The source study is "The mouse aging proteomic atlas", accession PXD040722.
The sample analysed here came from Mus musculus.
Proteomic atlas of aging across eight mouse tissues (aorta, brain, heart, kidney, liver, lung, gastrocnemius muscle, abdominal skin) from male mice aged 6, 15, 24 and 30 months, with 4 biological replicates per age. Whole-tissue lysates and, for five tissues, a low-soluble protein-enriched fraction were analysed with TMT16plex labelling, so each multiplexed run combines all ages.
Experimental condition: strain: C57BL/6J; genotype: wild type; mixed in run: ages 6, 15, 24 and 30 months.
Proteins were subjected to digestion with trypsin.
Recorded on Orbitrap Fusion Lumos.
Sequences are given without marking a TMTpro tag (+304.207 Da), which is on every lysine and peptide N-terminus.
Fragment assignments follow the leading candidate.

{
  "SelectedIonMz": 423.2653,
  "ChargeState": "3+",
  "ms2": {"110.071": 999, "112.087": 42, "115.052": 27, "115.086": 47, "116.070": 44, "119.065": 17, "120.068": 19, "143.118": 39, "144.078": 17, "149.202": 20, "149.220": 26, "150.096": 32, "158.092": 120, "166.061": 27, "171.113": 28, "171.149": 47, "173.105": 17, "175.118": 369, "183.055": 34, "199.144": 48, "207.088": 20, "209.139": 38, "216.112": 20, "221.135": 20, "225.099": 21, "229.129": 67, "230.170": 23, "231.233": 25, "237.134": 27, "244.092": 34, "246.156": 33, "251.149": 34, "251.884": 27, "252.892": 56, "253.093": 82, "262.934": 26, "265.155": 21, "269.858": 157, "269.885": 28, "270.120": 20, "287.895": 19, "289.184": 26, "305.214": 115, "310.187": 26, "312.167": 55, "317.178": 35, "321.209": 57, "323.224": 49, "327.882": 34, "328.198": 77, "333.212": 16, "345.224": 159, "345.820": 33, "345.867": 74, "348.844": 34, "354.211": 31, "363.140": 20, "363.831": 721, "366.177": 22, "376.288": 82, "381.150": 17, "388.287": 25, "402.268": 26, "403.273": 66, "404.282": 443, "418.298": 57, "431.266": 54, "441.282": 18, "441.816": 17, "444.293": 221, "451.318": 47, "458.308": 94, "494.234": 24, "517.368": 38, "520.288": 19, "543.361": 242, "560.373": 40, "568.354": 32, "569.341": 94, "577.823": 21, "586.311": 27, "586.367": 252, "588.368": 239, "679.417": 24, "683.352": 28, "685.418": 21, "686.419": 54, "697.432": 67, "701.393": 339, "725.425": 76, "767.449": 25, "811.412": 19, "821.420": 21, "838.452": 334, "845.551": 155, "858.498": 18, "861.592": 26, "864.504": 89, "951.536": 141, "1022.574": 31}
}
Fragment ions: 175.118 = y1, 246.156 = y2, 345.224 = y3, 444.293 = y4, 543.361 = y5, 767.449 = y7, 864.504 = y8, 404.282 = b1, 588.368 = b3, 725.425 = b4, 158.092 = y1-NH3, 229.129 = y2-NH3, 328.198 = y3-NH3, 354.211 = b4-H2O 2+, 376.288 = a1, 560.373 = a3, 697.432 = a4, 143.118 = VA-CO internal, 171.113 = VA internal, 171.149 = VV-CO internal, 199.144 = VV internal, 207.088 = SH-H2O internal, 209.139 = HV-CO internal, 225.099 = SH internal, 237.134 = HV internal, 520.288 = PSHVV internal, 110.071 = imm. H, 112.087 = imm. R-NH3, 305.214 = tag ion
Likeliest peptide: VPSHVVVAR
Certainty: 99%
Competing matches: -
Modified residues: only the fixed ones; Chemical formula: C51[13C]7H99N15[15N]2O14; Share of listed intensity explained: 47%; Bonds covered: 8 of 8; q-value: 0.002; Protein's organism: Mus musculus; Precursor neutral mass: 1266.774 Da